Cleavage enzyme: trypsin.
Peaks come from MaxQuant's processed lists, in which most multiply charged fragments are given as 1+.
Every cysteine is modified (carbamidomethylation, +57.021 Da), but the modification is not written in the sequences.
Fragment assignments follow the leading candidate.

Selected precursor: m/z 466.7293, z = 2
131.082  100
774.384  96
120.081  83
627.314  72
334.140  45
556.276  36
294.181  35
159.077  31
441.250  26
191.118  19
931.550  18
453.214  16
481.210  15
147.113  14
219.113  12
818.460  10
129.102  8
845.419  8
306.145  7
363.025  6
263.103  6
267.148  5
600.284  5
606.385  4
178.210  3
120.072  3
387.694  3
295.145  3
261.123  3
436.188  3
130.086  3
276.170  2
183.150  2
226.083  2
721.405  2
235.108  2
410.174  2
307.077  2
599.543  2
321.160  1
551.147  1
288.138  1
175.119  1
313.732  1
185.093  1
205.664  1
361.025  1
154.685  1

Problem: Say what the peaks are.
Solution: 120.081 (F immonium); 129.102 (y1-H2O); 130.086 (y1-NH3); 131.082 (a2); 147.113 (y1); 159.077 (b2); 191.118 (int(AF-CO)); 219.113 (int(AF)); 235.108 (int(DF-CO)); 263.103 (int(DF)); 267.148 (int(FF-CO)); 276.170 (y2-H2O); 288.138 (b3-H2O); 294.181 (y2); 295.145 (int(FF)); 306.145 (b3); 334.140 (int(FAD)); 387.694 (y6++); 410.174 (int(DFF)); 441.250 (y3); 481.210 (int(FADF)); 556.276 (y4); 627.314 (y5); 774.384 (y6); 845.419 (y7)

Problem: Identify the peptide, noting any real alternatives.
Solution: SAFADFFK
Confidence in the match: firm, 99%
Also possible: -

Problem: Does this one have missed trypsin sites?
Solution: No, none.

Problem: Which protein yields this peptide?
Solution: Rho guanine nucleotide exchange factor 10 (LOC113498649, A0A7E5W1P5, Trichoplusia ni), residues 241 to 248.

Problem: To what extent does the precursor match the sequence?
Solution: Theory gives m/z 466.7293; the error is then +0.1 ppm.

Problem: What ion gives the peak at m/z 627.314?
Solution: At m/z 627.314 the ion is y5, which denotes the last 5 residues (ADFFK), charge 1+.